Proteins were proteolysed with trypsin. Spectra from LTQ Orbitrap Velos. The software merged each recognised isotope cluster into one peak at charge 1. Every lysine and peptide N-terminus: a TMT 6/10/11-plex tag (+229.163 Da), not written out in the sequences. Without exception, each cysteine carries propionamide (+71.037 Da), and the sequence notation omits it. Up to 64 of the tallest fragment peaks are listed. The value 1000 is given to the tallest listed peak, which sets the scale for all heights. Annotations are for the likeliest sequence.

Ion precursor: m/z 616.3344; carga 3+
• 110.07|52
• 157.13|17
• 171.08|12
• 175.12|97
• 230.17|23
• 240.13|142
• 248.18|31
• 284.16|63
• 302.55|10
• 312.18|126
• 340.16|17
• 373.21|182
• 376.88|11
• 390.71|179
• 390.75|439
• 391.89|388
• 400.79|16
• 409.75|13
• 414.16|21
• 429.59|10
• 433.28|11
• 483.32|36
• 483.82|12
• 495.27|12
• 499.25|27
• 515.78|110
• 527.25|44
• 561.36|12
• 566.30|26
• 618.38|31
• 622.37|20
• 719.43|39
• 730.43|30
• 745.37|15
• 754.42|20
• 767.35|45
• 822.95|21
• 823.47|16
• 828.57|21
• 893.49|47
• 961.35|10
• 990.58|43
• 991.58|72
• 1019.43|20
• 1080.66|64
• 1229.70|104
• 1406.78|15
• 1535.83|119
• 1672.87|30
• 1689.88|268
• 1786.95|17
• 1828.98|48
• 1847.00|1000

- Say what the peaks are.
  y1 +R 175.12
y2 +H 312.18
y5 +YYE 767.35
y7 +HD 1019.43
b3 +QKI 828.57
b4++ +H 483.32
b5 +D 1080.66
b6++ +Y 622.37
b7 +Y 1406.78
b8 +E 1535.83
b9 +H 1672.87
prec 1847.00
H immonium 110.07
intact tag 230.17

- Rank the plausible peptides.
  QKIHDYYEHR
Conf.: 98%

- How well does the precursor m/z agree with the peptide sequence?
  By calculation the m/z is 616.3370, which means an error of -4.2 ppm.

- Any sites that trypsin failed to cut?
  The missed-cleavage count is 1, with no cut after K2.

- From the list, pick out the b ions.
  b3, b4, b5, b6, b7, b8 and b9.